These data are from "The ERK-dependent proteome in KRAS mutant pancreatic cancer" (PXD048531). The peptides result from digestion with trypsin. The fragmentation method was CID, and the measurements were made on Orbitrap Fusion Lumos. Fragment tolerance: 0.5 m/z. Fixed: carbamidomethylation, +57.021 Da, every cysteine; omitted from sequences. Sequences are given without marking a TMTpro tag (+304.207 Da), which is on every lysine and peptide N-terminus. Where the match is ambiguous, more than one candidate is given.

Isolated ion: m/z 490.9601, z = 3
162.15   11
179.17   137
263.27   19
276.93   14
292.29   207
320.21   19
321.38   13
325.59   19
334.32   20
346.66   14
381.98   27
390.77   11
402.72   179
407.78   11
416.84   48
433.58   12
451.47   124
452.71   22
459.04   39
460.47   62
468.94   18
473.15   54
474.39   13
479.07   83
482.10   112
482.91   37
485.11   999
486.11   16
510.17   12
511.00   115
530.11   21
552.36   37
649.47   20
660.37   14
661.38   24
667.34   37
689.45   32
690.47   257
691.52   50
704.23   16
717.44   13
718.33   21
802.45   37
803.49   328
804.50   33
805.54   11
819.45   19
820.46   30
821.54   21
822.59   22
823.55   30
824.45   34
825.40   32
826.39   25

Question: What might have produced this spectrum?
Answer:
1. TGEVLDTK | 90%

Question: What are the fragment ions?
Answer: 552.36 (y2), 667.34 (y3), 334.32 (y3++), 402.72 (b5++), 460.47 (b6++), 511.00 (b7++), 649.47 (y3-H2O), 451.47 (y1 or b6-H2O++), 485.11 (precursor-H2O+++)

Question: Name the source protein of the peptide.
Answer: Protein FAM3C (FAM3C, Q92520), residues 113 to 120.

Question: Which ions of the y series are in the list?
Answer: y2 and y3.

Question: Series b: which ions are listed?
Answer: b5, b6 and b7.

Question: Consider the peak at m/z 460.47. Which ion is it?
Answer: m/z 460.47 is assigned as b6++, that is, the first 6 residues (TGEVLD), charge 2+.